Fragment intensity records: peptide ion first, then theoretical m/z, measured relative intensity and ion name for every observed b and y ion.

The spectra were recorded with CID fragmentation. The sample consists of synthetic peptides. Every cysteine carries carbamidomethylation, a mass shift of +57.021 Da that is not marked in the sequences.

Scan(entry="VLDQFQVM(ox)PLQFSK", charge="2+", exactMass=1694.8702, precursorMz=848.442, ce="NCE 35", peak_list={328.187: (2, "b3"), 381.213: (19, "y3"), 433.726: (1, "y7^2"), 456.245: (4, "b4"), 483.260: (1, "y8^2"), 509.272: (12, "y4"), 547.289: (1, "y9^2"), 603.314: (9, "b5"), 620.823: (3, "y10^2"), 622.356: (2, "y5"), 684.853: (4, "y11^2"), 719.409: (100, "y6"), 731.372: (11, "b6"), 798.908: (3, "y13^2"), 830.441: (25, "b7"), 866.444: (62, "y7"), 965.512: (33, "y8"), 977.476: (41, "b8"), 1074.529: (1, "b9"), 1093.571: (32, "y9"), 1187.613: (12, "b10"), 1240.639: (18, "y10"), 1315.672: (20, "b11"), 1368.698: (1, "y11"), 1462.740: (8, "b12"), 1483.725: (4, "y12"), 1549.772: (3, "b13"), 1596.809: (1, "y13")})

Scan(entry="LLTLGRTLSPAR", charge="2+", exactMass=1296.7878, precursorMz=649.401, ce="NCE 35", peak_list={227.175: (20, "b2"), 246.156: (8, "y2"), 328.223: (21, "b3"), 343.209: (25, "y3"), 378.242: (4, "b7^2"), 400.741: (4, "y7^2"), 429.251: (8, "y8^2"), 430.241: (34, "y4"), 434.784: (8, "b8^2"), 441.307: (3, "b4"), 478.300: (5, "b9^2"), 485.793: (19, "y9^2"), 498.329: (9, "b5"), 536.317: (26, "y10^2"), 543.325: (29, "y5"), 562.345: (10, "b11^2"), 592.859: (18, "y11^2"), 644.373: (45, "y6"), 654.430: (9, "b6"), 755.477: (11, "b7"), 800.474: (2, "y7"), 857.495: (8, "y8"), 868.561: (65, "b8"), 955.594: (66, "b9"), 970.579: (24, "y9"), 1052.646: (7, "b10"), 1071.627: (4, "y10"), 1123.683: (100, "b11")})

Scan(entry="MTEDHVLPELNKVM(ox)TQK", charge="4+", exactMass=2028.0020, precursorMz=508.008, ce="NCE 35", peak_list={147.113: (1, "y1"), 233.095: (6, "b2"), 262.131: (1, "y4^2"), 275.171: (1, "y2"), 307.616: (2, "b5^2"), 311.665: (2, "y5^2"), 326.520: (1, "y8^3"), 357.150: (9, "b6^2"), 362.138: (2, "b3"), 375.713: (4, "y6^2"), 376.219: (3, "y3"), 401.885: (76, "y10^3"), 413.692: (17, "b7^2"), 432.734: (3, "y7^2"), 439.580: (12, "y11^3"), 462.218: (3, "b8^2"), 469.903: (10, "b12^3"), 472.602: (6, "y12^3"), 477.165: (1, "b4"), 489.276: (24, "y8^2"), 502.926: (1, "b13^3"), 518.289: (7, "y13^3"), 523.254: (2, "y4"), 526.740: (2, "b9^2"), 551.937: (1, "b14^3"), 553.797: (8, "y9^2"), 556.631: (13, "y14^3"), 583.282: (1, "b10^2"), 585.620: (4, "b15^3"), 602.324: (100, "y10^2"), 614.224: (8, "b5"), 622.323: (10, "y5"), 628.306: (13, "b16^3"), 640.303: (13, "b11^2"), 658.866: (27, "y11^2"), 704.350: (4, "b12^2"), 708.400: (6, "y12^2"), 713.292: (13, "b6"), 750.418: (3, "y6"), 826.376: (14, "b7"), 827.402: (6, "b14^2"), 864.461: (1, "y7"), 877.926: (1, "b15^2"), 898.964: (1, "y15^2"), 949.488: (1, "y16^2"), 977.545: (1, "y8"), 1052.472: (1, "b9"), 1165.556: (1, "b10"), 1279.599: (1, "b11")})

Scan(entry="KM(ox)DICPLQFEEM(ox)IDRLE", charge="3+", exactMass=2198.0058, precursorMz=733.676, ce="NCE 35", peak_list={209.126: (1, "y3^2"), 261.145: (8, "y2"), 276.138: (1, "b2"), 323.182: (1, "y5^2"), 381.170: (2, "b6^2"), 391.165: (1, "b3"), 417.246: (7, "y3"), 437.712: (3, "b7^2"), 461.221: (4, "y7^2"), 501.741: (4, "b8^2"), 504.249: (10, "b4"), 532.273: (12, "y4"), 575.275: (6, "b9^2"), 599.276: (7, "y9^2"), 639.797: (7, "b10^2"), 645.357: (10, "y5"), 663.306: (6, "y10^2"), 664.279: (11, "b5"), 704.318: (6, "b11^2"), 719.848: (12, "y11^2"), 761.332: (2, "b6"), 768.374: (10, "y12^2"), 777.836: (7, "b12^2"), 792.392: (5, "y6"), 834.378: (14, "b13^2"), 848.389: (9, "y13^2"), 874.416: (5, "b7"), 891.891: (10, "b14^2"), 904.932: (4, "y14^2"), 921.435: (7, "y7"), 962.445: (8, "y15^2"), 969.942: (100, "b15^2"), 1002.475: (5, "b8"), 1026.484: (70, "b16^2"), 1035.963: (4, "y16^2"), 1050.477: (4, "y8"), 1149.543: (1, "b9"), 1197.546: (5, "y9"), 1278.586: (1, "b10"), 1325.604: (1, "y10"), 1407.628: (1, "b11"), 1438.688: (1, "y11"), 1535.741: (1, "y12"), 1782.775: (1, "b14")})

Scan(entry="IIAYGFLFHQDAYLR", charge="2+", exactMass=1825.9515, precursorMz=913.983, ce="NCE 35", peak_list={288.203: (2, "y2"), 298.213: (4, "b3"), 451.266: (9, "y3"), 451.728: (9, "y7^2"), 461.276: (1, "b4"), 518.297: (2, "b5"), 522.303: (40, "y4"), 525.262: (4, "y8^2"), 581.804: (3, "y9^2"), 637.330: (26, "y5"), 653.335: (3, "b11^2"), 655.338: (9, "y10^2"), 665.366: (20, "b6"), 683.849: (22, "y11^2"), 688.854: (1, "b12^2"), 765.380: (100, "y12^2"), 765.389: (100, "y6"), 770.385: (1, "b13^2"), 778.450: (10, "b7"), 800.899: (95, "y13^2"), 826.927: (1, "b14^2"), 857.441: (12, "y14^2"), 902.448: (84, "y7"), 925.518: (3, "b8"), 1049.516: (92, "y8"), 1062.577: (22, "b9"), 1162.600: (52, "y9"), 1190.636: (12, "b10"), 1305.663: (26, "b11"), 1309.669: (17, "y10"), 1366.690: (40, "y11"), 1376.700: (7, "b12"), 1529.754: (11, "y12"), 1539.763: (6, "b13"), 1600.791: (12, "y13"), 1652.847: (8, "b14"), 1713.875: (1, "y14")})

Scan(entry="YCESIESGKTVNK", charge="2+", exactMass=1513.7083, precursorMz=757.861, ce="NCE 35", peak_list={261.156: (19, "y2"), 323.698: (1, "y6^2"), 324.101: (31, "b2"), 360.224: (9, "y3"), 367.214: (1, "y7^2"), 453.144: (21, "b3"), 461.272: (25, "y4"), 488.277: (2, "y9^2"), 531.793: (3, "y10^2"), 540.176: (14, "b4"), 578.253: (1, "b10^2"), 589.367: (9, "y5"), 596.314: (18, "y11^2"), 646.388: (28, "y6"), 653.260: (9, "b5"), 676.330: (37, "y12^2"), 684.809: (3, "b12^2"), 733.420: (75, "y7"), 782.303: (8, "b6"), 862.463: (100, "y8"), 869.335: (6, "b7"), 926.356: (4, "b8"), 975.547: (32, "y9"), 1054.451: (12, "b9"), 1062.579: (60, "y10"), 1155.499: (10, "b10"), 1191.622: (56, "y11"), 1254.567: (24, "b11"), 1351.652: (2, "y12"), 1368.610: (15, "b12")})

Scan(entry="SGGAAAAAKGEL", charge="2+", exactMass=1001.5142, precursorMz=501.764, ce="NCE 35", peak_list={145.061: (1, "b2"), 202.082: (11, "b3"), 261.145: (1, "y2"), 273.119: (18, "b4"), 318.166: (8, "y3"), 330.190: (1, "y7^2"), 343.185: (2, "b9^2"), 344.156: (42, "b5"), 365.708: (1, "y8^2"), 401.227: (5, "y9^2"), 415.194: (40, "b6"), 429.738: (4, "y10^2"), 436.217: (59, "b11^2"), 446.261: (27, "y4"), 458.248: (5, "y11^2"), 486.231: (30, "b7"), 517.298: (52, "y5"), 557.268: (22, "b8"), 588.335: (93, "y6"), 659.372: (100, "y7"), 685.363: (21, "b9"), 730.409: (63, "y8"), 742.384: (8, "b10"), 801.446: (5, "y9"), 858.468: (5, "y10"), 871.427: (74, "b11"), 915.489: (1, "y11")})

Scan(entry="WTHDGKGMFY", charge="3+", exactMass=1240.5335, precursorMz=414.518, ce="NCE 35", peak_list={182.081: (38, "y1"), 213.100: (1, "b3^2"), 270.614: (1, "b4^2"), 288.134: (1, "b2"), 323.157: (1, "y5^2"), 329.150: (9, "y2"), 351.668: (1, "y6^2"), 363.172: (3, "b6^2"), 391.683: (1, "b7^2"), 409.181: (1, "y7^2"), 425.193: (2, "b3"), 457.203: (10, "b8^2"), 460.190: (1, "y3"), 477.711: (2, "y8^2"), 517.212: (10, "y4"), 528.234: (21, "y9^2"), 530.737: (100, "b9^2"), 540.220: (2, "b4"), 597.242: (1, "b5"), 645.307: (1, "y5"), 702.328: (2, "y6"), 725.337: (1, "b6"), 782.358: (1, "b7"), 817.355: (2, "y7"), 913.398: (1, "b8"), 954.414: (1, "y8")})